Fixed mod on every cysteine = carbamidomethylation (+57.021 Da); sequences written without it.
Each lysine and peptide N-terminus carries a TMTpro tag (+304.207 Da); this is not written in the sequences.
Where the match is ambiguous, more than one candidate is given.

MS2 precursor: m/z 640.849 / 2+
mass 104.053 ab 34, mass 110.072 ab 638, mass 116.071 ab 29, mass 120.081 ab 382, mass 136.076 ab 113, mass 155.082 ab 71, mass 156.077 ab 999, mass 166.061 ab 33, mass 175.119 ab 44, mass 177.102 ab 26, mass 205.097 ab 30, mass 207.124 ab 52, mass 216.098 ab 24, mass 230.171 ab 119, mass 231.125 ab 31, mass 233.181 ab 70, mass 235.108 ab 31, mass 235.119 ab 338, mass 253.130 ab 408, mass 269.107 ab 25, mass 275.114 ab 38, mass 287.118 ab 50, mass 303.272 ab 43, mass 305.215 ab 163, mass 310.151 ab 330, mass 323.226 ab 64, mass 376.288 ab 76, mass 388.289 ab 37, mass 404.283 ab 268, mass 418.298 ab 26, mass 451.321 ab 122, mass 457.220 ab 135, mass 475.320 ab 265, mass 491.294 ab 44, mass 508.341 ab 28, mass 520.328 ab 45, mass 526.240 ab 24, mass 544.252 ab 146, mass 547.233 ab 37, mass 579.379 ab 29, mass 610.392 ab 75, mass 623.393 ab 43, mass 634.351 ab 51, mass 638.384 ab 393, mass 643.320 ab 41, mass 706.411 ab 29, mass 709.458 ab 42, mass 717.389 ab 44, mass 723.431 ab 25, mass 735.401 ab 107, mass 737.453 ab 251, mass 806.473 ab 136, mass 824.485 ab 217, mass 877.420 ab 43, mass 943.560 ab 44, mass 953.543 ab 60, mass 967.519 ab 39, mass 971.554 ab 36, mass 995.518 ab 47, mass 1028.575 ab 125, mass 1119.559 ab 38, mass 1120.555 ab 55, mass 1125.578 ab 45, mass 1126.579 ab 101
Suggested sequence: VAYVSFGPH (confidence 90%)
Formula: C55[13C]7H90N12[15N]2O15; Explained intensity: 78%; Source protein: Large ribosomal subunit protein eL14 (RPL14, P50914); Residues: 12-20; Residues whose order the peaks leave open: none
Marked peaks: imm(H) (110.07) | imm(F) (120.08) | imm(Y) (136.08) | internal-GP (155.08) | y1 (156.08) | internal-FG-28 (177.10) | internal-FG (205.10) | internal-AY (235.11) | y2-18 (235.12) | y2 (253.13) | intact tag (305.22) | y3 (310.15) | a1 (376.29) | b1 (404.28) | y4 (457.22) | b2 (475.32) | y5-18 (526.24) | y5 (544.25) | a3 (610.39) | b3 (638.38) | y6 (643.32) | a4 (709.46) | b4 (737.45) | b5-18 (806.47) | b5 (824.49) | y8 (877.42) | a6 (943.56) | b6-18 (953.54) | b6 (971.55) | b7 (1028.58)

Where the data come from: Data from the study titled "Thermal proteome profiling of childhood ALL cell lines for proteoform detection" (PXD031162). Sample: Homo sapiens. Experimental condition: material: cells; health: childhood B cell precursor acute lymphoblastic leukemia; extract: soluble protein after heat treatment; fraction: 55. Peptides were produced with trypsin as the protease. Fragmentation was carried out by HCD, with Q Exactive HF as the instrument.